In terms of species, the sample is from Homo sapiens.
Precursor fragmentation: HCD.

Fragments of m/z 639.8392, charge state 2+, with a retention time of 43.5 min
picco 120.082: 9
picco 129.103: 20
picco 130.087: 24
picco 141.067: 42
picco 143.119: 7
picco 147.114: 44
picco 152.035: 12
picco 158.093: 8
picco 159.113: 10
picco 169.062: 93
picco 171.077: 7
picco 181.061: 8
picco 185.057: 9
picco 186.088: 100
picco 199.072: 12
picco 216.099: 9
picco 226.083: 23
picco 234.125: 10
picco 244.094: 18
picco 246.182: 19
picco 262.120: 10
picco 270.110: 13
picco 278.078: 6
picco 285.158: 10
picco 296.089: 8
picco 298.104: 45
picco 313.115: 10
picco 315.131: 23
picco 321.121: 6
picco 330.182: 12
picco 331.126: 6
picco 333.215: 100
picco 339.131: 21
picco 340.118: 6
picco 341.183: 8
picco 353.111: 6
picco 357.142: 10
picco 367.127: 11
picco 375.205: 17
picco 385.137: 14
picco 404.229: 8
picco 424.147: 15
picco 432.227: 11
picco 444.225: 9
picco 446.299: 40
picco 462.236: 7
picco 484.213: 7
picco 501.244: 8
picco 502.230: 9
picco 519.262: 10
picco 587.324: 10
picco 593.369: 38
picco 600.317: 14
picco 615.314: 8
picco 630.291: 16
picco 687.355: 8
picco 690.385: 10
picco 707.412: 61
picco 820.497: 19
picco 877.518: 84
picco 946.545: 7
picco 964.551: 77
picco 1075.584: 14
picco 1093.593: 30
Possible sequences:
1. ANESGLNFISVK (99%)
PTMs: none | Formula: C56H91N15O19 | Calculated mass: 1277.6616 Da | Matched intensity: 75% | Cleavages seen: 10 of 11 | From protein: Nuclear valosin-containing protein-like (NVL, O15381) | Residues: 636-647 | Stretches of unproven order: A1-N2
Peak labels: [(120.082, "Imm-F"), (129.103, "y1-H2O"), (130.087, "y1-NH3"), (147.114, "y1"), (158.093, "a2"), (169.062, "b2-NH3"), (186.088, "b2"), (216.099, "NE-CO internal"), (226.083, "NE-H2O internal"), (234.125, "NF-CO internal"), (244.094, "NE internal"), (246.182, "y2"), (262.120, "NF internal"), (285.158, "GLN internal"), (298.104, "b3-NH3"), (313.115, "NES-H2O internal"), (315.131, "b3"), (331.126, "NES internal"), (333.215, "y3"), (375.205, "LNF internal"), (385.137, "b4-NH3"), (432.227, "GLNF internal"), (446.299, "y4"), (462.236, "NFIS internal"), (593.369, "y5"), (690.385, "y6-NH3"), (707.412, "y6"), (820.497, "y7"), (877.518, "y8"), (946.545, "y9-H2O"), (964.551, "y9"), (1075.584, "y10-H2O"), (1093.593, "y10")]